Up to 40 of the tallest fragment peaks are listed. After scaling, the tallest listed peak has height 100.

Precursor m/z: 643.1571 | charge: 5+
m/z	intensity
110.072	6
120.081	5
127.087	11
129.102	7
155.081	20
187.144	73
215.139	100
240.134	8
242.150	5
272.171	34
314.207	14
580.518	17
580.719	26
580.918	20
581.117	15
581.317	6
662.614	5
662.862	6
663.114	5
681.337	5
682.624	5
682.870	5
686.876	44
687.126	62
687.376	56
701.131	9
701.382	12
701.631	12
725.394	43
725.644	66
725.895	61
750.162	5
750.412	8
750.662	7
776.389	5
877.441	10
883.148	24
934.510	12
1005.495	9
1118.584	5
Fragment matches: y7 = 776.389 | y8 +T = 877.441 | y9 +Q = 1005.495 | y10 +L = 1118.584 | y25+++ = 883.148 | y27+++ +GP = 934.510 | y28^5 +P = 580.518 | b2 +TL = 215.139 | b3 +V = 314.207 | a2 = 187.144 | imm H = 110.072 | y28^5 iso1 = 580.719 | y28^5 iso2 = 580.918 | y28^5 iso3 = 581.117
ID: TLVPGPPGSSRPVKGQVVTVHLQTSLENGTR
Posterior probability: 90%
Mods: none; Molecular formula: C139H235N43O44; Monoisotopic mass: 3210.7473 Da; Explained intensity: 40%; Bonds covered: 8 of 30; Organism: Homo sapiens; Neutral mass: 3210.749 Da; Residues the ladder does not order: T1-L2, G5-P6, P7-H21, S25-R31

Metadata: Source organism: Homo sapiens. Sample conditions: strain: HEK293T; medium: DMEM with 10% fetal calf serum and 2 mM glutamine; method: Q Exactive, HCD, label-free. Enzyme used for proteolysis: trypsin. Fragmentation: HCD.